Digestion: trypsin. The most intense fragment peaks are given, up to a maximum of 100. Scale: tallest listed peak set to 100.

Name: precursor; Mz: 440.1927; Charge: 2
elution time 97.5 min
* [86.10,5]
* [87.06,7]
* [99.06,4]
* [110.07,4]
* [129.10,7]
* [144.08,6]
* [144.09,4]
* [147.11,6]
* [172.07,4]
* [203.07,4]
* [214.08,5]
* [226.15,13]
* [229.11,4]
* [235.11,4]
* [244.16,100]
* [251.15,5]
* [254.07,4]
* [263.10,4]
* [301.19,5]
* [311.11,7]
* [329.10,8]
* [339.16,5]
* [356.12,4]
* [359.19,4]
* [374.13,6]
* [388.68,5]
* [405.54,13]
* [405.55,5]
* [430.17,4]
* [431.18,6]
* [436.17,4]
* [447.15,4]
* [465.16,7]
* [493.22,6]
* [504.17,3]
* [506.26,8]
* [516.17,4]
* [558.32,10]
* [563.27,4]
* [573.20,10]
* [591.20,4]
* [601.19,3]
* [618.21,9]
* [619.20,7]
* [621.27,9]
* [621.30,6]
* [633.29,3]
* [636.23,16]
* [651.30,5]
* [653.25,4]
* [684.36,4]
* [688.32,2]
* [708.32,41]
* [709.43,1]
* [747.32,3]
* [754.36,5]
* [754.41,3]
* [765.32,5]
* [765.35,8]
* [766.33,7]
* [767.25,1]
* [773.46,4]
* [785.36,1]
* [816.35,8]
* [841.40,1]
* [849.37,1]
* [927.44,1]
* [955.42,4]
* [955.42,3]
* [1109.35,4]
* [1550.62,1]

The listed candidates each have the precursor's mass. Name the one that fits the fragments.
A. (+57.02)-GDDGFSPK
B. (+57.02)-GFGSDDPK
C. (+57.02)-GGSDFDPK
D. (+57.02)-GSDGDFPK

(+57.02)-GGSDFDPK, listed as C. Matched b and y ions per candidate: 3 for A, 4 for B, 8 for C and 5 for D.

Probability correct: 0.85
Annotated peaks:
ion	m/z
a(2)	144.08
b(2)	172.07
int. SD	203.07
int. DF-CO	235.11
y(2)	244.16
int. DF	263.10
b(4)-H2O	356.12
y(3)	359.19
b(4)	374.13
int. SDFD	465.16
y(4)	506.26
b(6)-H2O	618.21
b(6)	636.23
y(6)	708.32
y(7)-H2O	747.32
y(7)	765.35